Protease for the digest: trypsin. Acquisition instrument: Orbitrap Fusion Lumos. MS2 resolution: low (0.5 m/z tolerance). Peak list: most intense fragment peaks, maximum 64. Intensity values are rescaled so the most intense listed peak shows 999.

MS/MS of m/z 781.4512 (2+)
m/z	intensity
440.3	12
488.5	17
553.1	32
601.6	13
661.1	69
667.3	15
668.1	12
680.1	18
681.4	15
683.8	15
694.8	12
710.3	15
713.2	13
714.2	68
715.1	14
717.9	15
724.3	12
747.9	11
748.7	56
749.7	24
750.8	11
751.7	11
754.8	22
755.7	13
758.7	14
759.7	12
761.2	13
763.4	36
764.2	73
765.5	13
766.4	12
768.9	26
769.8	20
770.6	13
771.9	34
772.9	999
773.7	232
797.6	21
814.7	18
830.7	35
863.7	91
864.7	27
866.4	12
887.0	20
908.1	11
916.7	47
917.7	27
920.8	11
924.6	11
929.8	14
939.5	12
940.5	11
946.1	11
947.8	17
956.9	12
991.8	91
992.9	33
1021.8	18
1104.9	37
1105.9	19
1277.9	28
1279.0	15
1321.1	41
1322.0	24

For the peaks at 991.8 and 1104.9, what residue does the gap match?
The spacing of 113.1 matches leucine or isoleucine (L/I), whose residue mass is 113.1.

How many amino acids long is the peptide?
A total of 13 residues.

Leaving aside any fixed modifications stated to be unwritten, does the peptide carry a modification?
The answer is no.

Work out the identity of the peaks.
748.7 (y6); 863.7 (y7); 991.8 (y8); 1104.9 (y9); 553.1 (y9 2+); 1321.1 (y11); 661.1 (y11 2+); 797.6 (b7-NH3); 749.7 (y6 iso1); 864.7 (y7 iso1); 992.9 (y8 iso1); 1105.9 (y9 iso1); 1322.0 (y11 iso1)

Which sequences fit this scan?
QISEIKDFLLTVR
ID confidence: firm, 99%

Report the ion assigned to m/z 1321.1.
m/z 1321.1 is y11: the last 11 residues (SEIKDFLLTVR), charge 1+.

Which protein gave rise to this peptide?
60S ribosomal protein L38 (SELMODRAFT_270247, D8QP43), residues 4 to 16.

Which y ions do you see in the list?
y6, y7, y8, y9 and y11.